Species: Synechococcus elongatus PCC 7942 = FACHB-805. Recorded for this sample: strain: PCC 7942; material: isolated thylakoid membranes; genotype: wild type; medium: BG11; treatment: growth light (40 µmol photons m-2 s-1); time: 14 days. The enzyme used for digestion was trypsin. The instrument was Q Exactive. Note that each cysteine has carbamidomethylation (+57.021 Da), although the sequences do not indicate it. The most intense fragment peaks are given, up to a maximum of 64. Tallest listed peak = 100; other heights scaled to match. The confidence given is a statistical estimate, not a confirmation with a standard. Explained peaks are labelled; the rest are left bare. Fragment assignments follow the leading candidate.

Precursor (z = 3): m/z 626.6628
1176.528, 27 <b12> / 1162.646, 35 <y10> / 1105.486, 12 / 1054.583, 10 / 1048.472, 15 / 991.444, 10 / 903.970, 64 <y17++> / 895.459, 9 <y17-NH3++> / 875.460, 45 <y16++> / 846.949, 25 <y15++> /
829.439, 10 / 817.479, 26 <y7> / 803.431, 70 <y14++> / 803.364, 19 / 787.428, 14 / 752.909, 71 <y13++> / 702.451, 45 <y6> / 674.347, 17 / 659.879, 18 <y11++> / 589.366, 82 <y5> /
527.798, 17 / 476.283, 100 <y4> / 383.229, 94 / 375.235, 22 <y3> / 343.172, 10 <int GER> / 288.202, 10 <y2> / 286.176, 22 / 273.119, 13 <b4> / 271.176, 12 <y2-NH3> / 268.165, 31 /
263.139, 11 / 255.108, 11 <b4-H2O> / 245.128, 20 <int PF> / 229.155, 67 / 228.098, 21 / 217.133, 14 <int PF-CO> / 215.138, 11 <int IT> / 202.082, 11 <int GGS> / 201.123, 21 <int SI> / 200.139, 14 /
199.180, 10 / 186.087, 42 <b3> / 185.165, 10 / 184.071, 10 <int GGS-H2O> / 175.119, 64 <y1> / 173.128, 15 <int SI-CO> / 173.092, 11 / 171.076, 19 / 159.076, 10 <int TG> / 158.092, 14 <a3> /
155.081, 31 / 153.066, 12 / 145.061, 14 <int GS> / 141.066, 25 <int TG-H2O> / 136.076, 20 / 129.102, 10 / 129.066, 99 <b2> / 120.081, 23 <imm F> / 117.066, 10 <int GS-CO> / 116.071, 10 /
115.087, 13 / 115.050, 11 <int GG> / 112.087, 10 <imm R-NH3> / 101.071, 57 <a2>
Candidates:
1. AGGSTGERPFTDIITSIR | confident, 99%
Mods: none
Formula: C80H132N24O28
Calculated mass: 1876.9643 Da
Precursor error: +1.2 ppm
Intensity explained: 69%
Bonds covered: 14 of 17
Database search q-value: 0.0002
Source protein: Cytochrome b559 subunit alpha (psbE, Q8KPP3)
Protein positions: 2-19
Taxon: Synechococcus elongatus
Measured neutral mass: 1876.967 Da
Residues whose order the peaks leave open: G6-E7, P9-T11